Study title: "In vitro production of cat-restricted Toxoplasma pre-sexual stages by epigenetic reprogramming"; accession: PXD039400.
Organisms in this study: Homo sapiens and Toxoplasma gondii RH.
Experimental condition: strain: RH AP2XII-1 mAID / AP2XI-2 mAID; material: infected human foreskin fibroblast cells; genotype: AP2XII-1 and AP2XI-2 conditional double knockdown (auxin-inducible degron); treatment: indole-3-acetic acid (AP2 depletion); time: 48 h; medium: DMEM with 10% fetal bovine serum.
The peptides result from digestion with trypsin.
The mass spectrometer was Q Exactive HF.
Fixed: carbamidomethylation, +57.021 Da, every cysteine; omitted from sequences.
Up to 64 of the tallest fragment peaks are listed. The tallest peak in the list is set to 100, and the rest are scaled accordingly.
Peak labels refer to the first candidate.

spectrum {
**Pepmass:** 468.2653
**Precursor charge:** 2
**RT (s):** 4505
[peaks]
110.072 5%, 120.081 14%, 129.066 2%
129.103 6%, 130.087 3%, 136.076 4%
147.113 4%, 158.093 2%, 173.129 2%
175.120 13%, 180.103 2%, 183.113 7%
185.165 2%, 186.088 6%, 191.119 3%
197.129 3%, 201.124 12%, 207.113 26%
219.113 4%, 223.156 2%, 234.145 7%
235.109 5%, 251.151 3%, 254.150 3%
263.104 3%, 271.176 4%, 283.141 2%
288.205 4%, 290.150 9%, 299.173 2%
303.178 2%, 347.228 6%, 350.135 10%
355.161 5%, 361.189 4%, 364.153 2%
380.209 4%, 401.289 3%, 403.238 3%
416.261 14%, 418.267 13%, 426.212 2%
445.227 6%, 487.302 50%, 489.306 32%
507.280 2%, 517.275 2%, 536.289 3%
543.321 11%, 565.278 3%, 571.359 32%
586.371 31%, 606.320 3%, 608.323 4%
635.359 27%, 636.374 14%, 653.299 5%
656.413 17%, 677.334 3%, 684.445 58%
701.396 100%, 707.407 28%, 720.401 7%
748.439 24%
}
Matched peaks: 147.113 y1 +K, 234.145 y2 +S, 347.228 y3 +L, 418.267 y4 +A, 489.306 y5 +A, 636.374 y6 +F, 707.407 y7 +A, 129.103 y1-H2O, 130.087 y1-NH3, 201.124 a2, 120.081 imm(F)
Top hit: EVAFAALSK - secure
Mods: none; Molecular formula: C43H70N10O13; Precursor error: +3.9 ppm; Explained intensity: 20%; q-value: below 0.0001; From protein: Clathrin heavy chain (BN1205_084360, B9PTE8); Organism: Toxoplasma gondii; Measured neutral mass: 934.516 Da